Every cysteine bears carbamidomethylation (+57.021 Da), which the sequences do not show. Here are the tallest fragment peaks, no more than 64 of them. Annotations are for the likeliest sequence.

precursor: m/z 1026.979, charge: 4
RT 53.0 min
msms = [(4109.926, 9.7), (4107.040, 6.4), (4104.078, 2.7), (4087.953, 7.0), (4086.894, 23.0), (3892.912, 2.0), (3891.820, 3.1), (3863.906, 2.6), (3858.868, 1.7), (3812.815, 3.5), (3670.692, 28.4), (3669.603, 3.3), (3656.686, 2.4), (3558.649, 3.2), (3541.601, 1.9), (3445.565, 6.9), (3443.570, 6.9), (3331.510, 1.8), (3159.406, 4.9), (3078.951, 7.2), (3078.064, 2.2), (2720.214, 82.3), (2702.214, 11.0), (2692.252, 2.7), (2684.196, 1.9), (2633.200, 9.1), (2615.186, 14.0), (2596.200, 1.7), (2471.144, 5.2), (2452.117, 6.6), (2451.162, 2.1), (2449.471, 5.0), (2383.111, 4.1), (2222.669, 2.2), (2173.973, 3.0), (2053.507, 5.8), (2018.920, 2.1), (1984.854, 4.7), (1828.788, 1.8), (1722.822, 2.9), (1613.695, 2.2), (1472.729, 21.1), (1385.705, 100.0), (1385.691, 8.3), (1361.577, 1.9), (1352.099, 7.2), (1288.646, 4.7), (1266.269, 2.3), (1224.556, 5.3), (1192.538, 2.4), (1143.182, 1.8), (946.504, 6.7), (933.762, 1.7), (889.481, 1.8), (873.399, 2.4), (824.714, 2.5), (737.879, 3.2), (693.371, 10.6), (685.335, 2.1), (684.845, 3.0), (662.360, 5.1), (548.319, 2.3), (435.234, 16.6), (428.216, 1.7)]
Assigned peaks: y3 435.234; y4 548.319; y5 662.360; y7 889.481; y8 946.504; y11 1288.646; y12 1385.705; y13 1472.729; y15 1722.822; b13 1613.695; b15 1828.788; b17 1984.854; b21 2383.111; b23 2633.200; b24 2720.214; b28 3159.406; b31 3443.570; b33 3670.692; y12-NH3^2 684.845; b22-H2O 2452.117; b23-H2O 2615.186; b24-H2O 2702.214; b24-NH3^2 1352.099
Best hit: MYPDDPNFKEVYNNTGVTSPISYSPPNMGNINLPYR, probability 90%
Molecular formula: C183H270N46O58S2; Share of listed intensity explained: 67%; Bond coverage: 12 of 35; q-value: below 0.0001; Residues the ladder does not order: M1-N13, N14-T15, G16-V17, T18-I21, S22-Y23, P26-M28, N30-I31, P34-R36

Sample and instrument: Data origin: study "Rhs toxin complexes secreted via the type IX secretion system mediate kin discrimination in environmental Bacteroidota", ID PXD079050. In terms of species, the sample is from Chryseobacterium nematophagum. Conditions of this sample: material: culture supernatant (secreted proteins); genotype: wild type; time: overnight culture; extract: TCA precipitation. enzyme=trypsin. The experiment used timsTOF HT as its mass spectrometer.